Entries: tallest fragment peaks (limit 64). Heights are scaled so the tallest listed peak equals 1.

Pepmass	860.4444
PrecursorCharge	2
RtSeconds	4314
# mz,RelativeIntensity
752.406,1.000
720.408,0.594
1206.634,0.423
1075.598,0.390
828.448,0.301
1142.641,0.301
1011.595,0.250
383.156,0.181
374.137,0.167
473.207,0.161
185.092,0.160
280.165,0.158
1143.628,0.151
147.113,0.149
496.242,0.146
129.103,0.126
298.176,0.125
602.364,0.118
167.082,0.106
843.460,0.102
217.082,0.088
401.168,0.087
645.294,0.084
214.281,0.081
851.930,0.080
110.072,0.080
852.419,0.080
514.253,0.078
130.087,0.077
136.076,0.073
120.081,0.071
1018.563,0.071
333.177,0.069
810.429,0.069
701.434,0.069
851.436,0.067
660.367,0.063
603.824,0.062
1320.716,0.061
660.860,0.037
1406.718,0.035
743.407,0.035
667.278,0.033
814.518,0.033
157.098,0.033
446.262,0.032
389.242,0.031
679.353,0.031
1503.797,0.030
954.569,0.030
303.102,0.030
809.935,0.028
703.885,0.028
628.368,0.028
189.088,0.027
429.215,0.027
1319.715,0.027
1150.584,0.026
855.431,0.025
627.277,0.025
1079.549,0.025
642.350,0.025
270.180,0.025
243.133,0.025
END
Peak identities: 147.113 is y1 +K; 333.177 is y3 +GE; 446.262 is y4 +I; 602.364 is y5 +R; 701.434 is y6 +V; 814.518 is y7 +I; 1018.563 is y9 +GM[Oxidation]; 1075.598 is y10 +G; 1206.634 is y11 +M; 603.824 is y11^2; 1319.715 is y12 +I; 660.367 is y12^2; 703.885 is y13^2 +S; 1503.797 is y14 +P; 752.406 is y14^2; 217.082 is b2 +TD; 401.168 is b4 +PS; 514.253 is b5 +I; 645.294 is b6 +M; 129.103 is y1-18; 130.087 is y1-17; 1011.595 is y10-64; 1142.641 is y11-64; 628.368 is y12-64^2; 720.408 is y14-64^2; 743.407 is y14-18^2; 383.156 is b4-18; 496.242 is b5-18; 627.277 is b6-18; 189.088 is a2; 828.448 is p-64^2; 851.436 is p-18^2; 851.930 is p-17^2; 157.098 is internal PS-28; 167.082 is internal PS-18; 185.092 is internal PS; 280.165 is internal PSI-18; 298.176 is internal PSI; 429.215 is internal PSIM
Peptide matches:
1. TDPSIMGGM[Oxidation]IVRIGEK (confidence 0.99)
Modified residues: oxidation on M9
Formula: C72H126N20O24S2
Share of listed intensity explained: 79%
Bonds covered: 12 of 15
Source protein: ATP synthase peripheral stalk subunit OSCP, mitochondrial (Atp5po, Q9DB20)
Protein's organism: Mus musculus
Neutral mass: 1718.874 Da

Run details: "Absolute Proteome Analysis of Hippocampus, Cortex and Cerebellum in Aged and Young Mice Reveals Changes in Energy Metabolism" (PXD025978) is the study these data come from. Sample origin: Mus musculus. Sample details: strain: C57BL/10J; extract: SDS lysate, MED FASP LysC and trypsin digest. The sample was digested using trypsin. Note that the data were acquired on Q Exactive HF with HCD fragmentation.